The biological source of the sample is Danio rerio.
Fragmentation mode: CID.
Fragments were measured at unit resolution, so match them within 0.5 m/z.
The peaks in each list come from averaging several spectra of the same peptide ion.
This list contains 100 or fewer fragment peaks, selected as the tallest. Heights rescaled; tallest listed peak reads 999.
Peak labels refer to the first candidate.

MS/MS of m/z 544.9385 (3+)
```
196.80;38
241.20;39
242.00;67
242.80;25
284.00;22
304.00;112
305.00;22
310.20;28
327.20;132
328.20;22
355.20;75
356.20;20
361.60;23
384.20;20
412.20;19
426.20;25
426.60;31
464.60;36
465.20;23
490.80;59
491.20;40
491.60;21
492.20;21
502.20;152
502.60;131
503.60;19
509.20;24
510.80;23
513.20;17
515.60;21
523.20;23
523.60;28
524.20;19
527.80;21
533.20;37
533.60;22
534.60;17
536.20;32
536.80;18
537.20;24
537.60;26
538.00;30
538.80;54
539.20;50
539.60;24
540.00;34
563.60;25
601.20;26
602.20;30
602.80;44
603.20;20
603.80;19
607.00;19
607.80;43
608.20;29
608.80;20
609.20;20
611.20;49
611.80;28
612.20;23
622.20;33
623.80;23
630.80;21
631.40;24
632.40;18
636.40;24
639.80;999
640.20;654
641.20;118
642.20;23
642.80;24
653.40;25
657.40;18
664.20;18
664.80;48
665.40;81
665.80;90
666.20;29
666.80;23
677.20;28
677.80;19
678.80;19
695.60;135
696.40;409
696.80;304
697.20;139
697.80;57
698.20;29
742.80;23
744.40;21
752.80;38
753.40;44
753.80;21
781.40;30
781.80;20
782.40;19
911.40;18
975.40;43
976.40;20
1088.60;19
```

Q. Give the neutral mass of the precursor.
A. 1631.794 Da, which is the difference m/z − 1.00728 multiplied by 3.

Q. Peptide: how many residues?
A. It contains 14 residues.

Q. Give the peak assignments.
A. b3 (242.00), y2 (304.00), b7^2 or a4 (327.20), b4 (355.20), b4 isotope (356.20), y12^3 (502.20), y10^2 (639.80), b7 (653.40), b12^2 (665.80), y11^2 (696.40), b9 (911.40)

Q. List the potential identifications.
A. AGLLGQLEEM(+15.99)RDER
Assignment confidence: secure, 99%
Could also be: none close